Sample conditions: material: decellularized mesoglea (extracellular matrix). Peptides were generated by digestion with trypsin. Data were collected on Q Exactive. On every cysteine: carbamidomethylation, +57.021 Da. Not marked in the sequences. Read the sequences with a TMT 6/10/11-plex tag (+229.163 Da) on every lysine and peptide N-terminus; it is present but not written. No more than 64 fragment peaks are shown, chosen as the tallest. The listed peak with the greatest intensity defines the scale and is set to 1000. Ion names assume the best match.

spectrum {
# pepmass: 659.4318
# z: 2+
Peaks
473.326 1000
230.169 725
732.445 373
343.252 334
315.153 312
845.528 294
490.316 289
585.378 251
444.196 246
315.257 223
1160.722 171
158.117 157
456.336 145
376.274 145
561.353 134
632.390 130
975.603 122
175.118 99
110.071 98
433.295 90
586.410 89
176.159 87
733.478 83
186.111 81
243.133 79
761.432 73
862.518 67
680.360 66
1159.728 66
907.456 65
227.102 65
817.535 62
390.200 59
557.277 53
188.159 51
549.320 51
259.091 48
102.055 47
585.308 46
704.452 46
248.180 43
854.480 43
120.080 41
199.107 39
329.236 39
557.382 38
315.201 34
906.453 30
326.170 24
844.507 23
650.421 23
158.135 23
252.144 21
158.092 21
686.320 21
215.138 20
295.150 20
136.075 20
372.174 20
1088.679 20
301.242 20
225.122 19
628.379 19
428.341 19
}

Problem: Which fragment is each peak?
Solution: y1 +K (376.274) | y2 +P (473.326) | y3 +I (586.410) | y4 +F (733.478) | y5 +E (862.518) | y6 +L (975.603) | b1 +I (343.252) | b2 +L (456.336) | b3 +E (585.378) | b4 +F (732.445) | b5 +I (845.528) | y5-H2O (844.507) | a1 (315.257) | a2 (428.341) | a3 (557.382) | a4 (704.452) | a5 (817.535) | p-H2O++ (650.421) | int LE-CO (215.138) | int LE-H2O (225.122) | int LE (243.133) | int LEF (390.200) | imm. E (102.055) | imm. F (120.080) | cleaved tag (230.169)

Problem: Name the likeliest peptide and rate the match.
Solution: ILEFIPK
Reliability: 0.85
Next best: LIEFLPK (confidence 0.15)

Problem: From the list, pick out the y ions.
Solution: y1, y2, y3, y4, y5 and y6.

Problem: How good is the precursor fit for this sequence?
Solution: Compared with the calculated m/z (659.4310), the error amounts to +1.3 ppm.

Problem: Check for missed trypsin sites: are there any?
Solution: The peptide contains none.